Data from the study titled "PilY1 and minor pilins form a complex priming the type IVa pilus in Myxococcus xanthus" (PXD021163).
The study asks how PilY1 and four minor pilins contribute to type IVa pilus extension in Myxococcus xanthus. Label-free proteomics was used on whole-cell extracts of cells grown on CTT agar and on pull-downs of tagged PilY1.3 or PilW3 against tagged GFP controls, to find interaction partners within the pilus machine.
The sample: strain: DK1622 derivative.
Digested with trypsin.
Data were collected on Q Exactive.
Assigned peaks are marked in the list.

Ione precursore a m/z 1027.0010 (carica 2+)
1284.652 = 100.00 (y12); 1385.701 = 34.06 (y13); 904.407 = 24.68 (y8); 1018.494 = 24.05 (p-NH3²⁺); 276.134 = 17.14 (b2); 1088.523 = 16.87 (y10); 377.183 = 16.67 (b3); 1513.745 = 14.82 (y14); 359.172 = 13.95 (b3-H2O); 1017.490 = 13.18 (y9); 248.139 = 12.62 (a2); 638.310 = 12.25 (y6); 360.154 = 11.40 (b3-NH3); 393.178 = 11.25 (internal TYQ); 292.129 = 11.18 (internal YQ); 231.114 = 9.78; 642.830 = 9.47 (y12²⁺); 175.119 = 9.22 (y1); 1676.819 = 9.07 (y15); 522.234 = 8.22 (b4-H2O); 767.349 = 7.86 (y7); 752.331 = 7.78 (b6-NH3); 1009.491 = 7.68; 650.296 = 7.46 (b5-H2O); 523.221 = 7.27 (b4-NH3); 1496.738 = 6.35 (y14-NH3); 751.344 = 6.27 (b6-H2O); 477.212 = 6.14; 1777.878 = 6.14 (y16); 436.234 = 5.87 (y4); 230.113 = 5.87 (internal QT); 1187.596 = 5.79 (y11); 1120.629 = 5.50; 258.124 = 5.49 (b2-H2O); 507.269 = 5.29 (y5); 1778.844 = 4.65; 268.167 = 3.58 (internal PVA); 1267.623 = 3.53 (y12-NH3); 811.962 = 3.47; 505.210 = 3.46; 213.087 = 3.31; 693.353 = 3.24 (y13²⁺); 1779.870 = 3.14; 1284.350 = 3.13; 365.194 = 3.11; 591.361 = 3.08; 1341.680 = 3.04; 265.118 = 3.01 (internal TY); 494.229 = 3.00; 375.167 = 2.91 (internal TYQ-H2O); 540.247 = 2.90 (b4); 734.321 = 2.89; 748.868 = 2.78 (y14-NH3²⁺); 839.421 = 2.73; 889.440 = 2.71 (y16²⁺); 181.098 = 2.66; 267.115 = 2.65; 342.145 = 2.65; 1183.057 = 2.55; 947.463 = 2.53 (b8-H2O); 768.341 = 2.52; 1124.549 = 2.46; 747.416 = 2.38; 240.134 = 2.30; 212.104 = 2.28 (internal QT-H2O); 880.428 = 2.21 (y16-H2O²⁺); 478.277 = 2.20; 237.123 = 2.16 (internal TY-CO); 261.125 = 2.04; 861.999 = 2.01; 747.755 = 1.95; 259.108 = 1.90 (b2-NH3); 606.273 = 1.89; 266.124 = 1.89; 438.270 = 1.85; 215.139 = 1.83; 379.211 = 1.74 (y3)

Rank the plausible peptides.
#1 QFTYQTPVALHEMAGGFR 0.99

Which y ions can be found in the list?
y1, y3, y4, y5, y6, y7, y8, y9, y10, y11, y12, y13, y14, y15 and y16.

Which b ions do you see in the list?
b2, b3 and b4.

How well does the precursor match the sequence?
The m/z should be 1027.0016 in theory, so the error is -0.6 ppm.